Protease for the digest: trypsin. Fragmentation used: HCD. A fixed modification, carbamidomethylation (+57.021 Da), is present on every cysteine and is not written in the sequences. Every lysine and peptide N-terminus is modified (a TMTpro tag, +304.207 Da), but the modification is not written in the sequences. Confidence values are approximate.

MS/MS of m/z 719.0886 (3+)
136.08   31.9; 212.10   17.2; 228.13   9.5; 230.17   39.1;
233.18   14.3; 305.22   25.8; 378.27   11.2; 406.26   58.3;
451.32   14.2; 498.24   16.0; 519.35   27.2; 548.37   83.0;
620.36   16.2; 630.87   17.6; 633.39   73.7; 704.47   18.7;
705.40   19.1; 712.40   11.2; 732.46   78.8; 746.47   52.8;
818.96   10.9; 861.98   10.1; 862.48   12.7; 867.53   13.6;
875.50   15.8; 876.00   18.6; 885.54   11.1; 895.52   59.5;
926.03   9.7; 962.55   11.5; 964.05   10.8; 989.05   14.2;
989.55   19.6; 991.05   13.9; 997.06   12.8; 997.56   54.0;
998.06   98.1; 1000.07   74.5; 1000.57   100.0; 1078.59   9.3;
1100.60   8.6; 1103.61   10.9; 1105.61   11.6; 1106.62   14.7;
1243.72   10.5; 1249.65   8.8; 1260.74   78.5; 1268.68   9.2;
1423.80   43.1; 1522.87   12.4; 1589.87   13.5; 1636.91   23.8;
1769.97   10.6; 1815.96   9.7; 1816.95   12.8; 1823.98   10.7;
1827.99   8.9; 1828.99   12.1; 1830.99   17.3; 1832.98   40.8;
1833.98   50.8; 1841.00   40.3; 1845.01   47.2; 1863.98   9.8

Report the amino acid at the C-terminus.
Lysine [K].

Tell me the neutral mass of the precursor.
The neutral mass is 2154.244 Da, from (m/z − 1.00728) × 3.

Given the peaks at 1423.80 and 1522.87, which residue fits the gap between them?
The spacing of 99.07 matches valine (V), whose residue mass is 99.07.

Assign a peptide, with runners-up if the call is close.
* TINVYPNFRPTPK [99%]

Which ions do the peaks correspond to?
Imm-Y 136.08, internal-PN 212.10, internal-IN 228.13, intact tag 305.22, a1 378.27, b1 406.26, y1 451.32, b2 519.35, y2 548.37, y8²⁺ 630.87, b3 633.39, b9²⁺ 705.40, y9²⁺ 712.40, b4 732.46, y4 746.47, y11²⁺ 818.96, a5 867.53, y12²⁺ 875.50, y12²⁺ isotope 876.00, y5-NH3 885.54, b5 895.52, b7 1106.62, y8-NH3 1243.72, y8 1260.74, y9 1423.80, y10 1522.87, b11-H2O 1589.87, y11 1636.91

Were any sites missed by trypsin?
None present.

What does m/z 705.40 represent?
m/z 705.40 is due to b9²⁺, that is, the first 9 residues (TINVYPNFR), charge 2+.

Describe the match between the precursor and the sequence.
Error -0.3 ppm vs. calculated m/z 719.0888.